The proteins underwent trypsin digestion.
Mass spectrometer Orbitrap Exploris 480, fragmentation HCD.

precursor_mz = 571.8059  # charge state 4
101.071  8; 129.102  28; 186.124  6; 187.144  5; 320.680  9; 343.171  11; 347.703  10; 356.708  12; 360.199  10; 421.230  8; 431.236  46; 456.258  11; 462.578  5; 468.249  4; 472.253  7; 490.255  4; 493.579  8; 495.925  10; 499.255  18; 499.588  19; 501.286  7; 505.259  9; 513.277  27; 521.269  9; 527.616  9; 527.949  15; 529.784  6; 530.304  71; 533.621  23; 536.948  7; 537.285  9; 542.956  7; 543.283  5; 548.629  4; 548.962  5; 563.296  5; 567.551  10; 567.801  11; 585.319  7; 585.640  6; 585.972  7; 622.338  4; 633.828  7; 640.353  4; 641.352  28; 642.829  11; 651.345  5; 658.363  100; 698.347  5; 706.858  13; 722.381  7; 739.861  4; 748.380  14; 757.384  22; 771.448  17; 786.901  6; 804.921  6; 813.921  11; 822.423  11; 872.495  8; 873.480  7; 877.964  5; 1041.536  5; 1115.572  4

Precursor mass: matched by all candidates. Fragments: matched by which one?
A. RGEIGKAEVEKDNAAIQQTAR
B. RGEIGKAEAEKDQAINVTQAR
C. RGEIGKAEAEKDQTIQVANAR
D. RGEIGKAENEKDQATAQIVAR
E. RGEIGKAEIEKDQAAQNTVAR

C = RGEIGKAEAEKDQTIQVANAR. Matched b and y fragment ions: 8 for A, 16 for B, 27 for C, 9 for D and 8 for E.

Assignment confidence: 99%
Explained peaks: Q immonium at 101.071 | int(GK) at 186.124 | b3 at 343.171 | b7-H2O²⁺ at 347.703 | b7²⁺ at 356.708 | y3 at 360.199 | b8²⁺ at 421.230 | y4 at 431.236 | b4 at 456.258 | b14³⁺ at 505.259 | b5 at 513.277 | b10²⁺ at 521.269 | y5 at 530.304 | b15³⁺ at 542.956 | parent-NH3⁴⁺ at 567.551 | parent-NH3⁴⁺ iso1 at 567.801 | b11²⁺ at 585.319 | b16³⁺ at 585.640 | b16³⁺ iso1 at 585.972 | y11²⁺ at 622.338 | b12-H2O²⁺ at 633.828 | b12²⁺ at 642.829 | y6 at 658.363 | b13-NH3²⁺ at 698.347 | b13²⁺ at 706.858 | y13²⁺ at 722.381 | b14-H2O²⁺ at 748.380 | b14²⁺ at 757.384 | y7 at 771.448 | y14²⁺ at 786.901 | b15-H2O²⁺ at 804.921 | b15²⁺ at 813.921 | y15²⁺ at 822.423 | y8 at 872.495 | b16²⁺ at 877.964 | b10 at 1041.536 | y10 at 1115.572